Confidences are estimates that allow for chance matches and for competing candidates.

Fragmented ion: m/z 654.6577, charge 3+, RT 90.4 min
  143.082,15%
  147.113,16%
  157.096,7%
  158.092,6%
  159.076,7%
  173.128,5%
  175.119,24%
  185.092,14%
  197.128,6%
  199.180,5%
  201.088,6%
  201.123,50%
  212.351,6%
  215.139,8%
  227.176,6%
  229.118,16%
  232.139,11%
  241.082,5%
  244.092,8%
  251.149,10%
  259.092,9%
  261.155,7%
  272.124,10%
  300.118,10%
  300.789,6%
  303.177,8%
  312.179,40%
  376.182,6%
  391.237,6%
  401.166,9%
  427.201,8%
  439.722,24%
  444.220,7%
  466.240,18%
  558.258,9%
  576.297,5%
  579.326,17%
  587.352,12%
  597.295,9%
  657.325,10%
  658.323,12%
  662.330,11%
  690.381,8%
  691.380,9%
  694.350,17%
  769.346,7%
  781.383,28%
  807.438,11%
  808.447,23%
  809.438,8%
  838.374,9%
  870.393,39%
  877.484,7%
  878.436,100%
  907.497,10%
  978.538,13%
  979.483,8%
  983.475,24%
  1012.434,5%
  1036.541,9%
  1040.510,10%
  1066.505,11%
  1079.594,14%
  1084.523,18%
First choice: TGDLRDPDLTPSDIYGAR
Confidence in the match: 99%
Matched intensity: 52%
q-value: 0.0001
Protein: Protein transport protein Sec16B (Sec16b, Q75N33)
Location: 708-725
Protein's organism: Rattus norvegicus
Peak identities: 175.119 = y1, 303.177 = y3, 466.240 = y4, 579.326 = y5, 694.350 = y6, 781.383 = y7, 878.436 = y8, 439.722 = y8^2+, 979.483 = y9, 159.076 = b2, 870.393 = b8, 983.475 = b9, 1084.523 = b10, 158.092 = y1-17, 157.096 = PS-28 internal, 185.092 = PS internal, 197.128 = LT-18 internal, 201.123 = DL-28 internal, 215.139 = LT internal, 229.118 = DL internal, 300.118 = PSD internal
Likely also present: AAEEVGYPVMIK/2 at m/z 653.84, with 143.082 = b2, 147.113 = y1, 272.124 = b3, 391.237 = y3, 401.166 = b4, 807.438 = y7

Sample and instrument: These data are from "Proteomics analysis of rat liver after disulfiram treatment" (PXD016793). Organism of origin: Rattus norvegicus. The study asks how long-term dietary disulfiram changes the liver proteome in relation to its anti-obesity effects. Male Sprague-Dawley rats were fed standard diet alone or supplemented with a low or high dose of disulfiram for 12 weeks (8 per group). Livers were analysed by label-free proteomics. Sample details: strain: Sprague-Dawley; material: liver; treatment: disulfiram; dose: 100 mg/kg body weight; medium: standard diet; time: 12 weeks. The protease used was trypsin. Spectra were acquired by HCD fragmentation; the instrument was Q Exactive.